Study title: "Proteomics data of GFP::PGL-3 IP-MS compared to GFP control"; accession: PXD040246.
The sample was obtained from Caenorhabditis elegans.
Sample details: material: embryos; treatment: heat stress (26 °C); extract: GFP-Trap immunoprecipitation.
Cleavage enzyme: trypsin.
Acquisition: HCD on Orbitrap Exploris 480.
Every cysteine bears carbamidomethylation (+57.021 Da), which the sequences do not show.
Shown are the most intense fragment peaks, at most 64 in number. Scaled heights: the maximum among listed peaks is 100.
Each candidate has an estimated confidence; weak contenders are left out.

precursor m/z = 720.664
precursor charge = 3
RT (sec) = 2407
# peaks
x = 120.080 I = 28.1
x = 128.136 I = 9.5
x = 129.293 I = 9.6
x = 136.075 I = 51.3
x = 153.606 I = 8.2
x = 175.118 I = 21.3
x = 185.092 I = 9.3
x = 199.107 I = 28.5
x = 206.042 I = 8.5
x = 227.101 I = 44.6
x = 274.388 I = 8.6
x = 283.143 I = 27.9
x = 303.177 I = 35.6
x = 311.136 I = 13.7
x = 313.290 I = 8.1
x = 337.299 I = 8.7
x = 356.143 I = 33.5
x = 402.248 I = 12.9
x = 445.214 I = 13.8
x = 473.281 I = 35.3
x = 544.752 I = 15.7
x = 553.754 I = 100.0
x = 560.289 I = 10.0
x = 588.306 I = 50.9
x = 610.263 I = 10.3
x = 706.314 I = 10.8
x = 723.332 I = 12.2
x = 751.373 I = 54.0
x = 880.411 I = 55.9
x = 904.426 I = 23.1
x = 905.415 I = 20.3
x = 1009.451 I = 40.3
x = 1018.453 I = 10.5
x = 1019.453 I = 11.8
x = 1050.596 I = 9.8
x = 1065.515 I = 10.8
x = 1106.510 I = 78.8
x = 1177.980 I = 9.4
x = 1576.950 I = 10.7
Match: FYNANLTTEPEEYDAVGAR
Match confidence: secure
PTMs: none
Formula: C95H138N24O34
Calculated mass: 2158.9807 Da
Share of listed intensity explained: 79%
Organism: Caenorhabditis elegans
Measured neutral mass: 2158.970 Da
Residues whose order the peaks leave open: F1-Y2, N3-N5, T7-E9, G17-A18
Peak labels: 120.080 [imm F] | 136.075 [imm Y] | 175.118 [y1] | 199.107 [internal-EP-28] | 227.101 [internal-EP] | 283.143 [a2] | 303.177 [y3] | 311.136 [b2] | 356.143 [internal-EPE] | 402.248 [y4] | 473.281 [y5] | 544.752 [y10-18^2+] | 553.754 [y10^2+] | 588.306 [y6] | 610.263 [b5] | 706.314 [b6-17] | 723.332 [b6] | 751.373 [y7] | 880.411 [y8] | 1009.451 [y9] | 1106.510 [y10]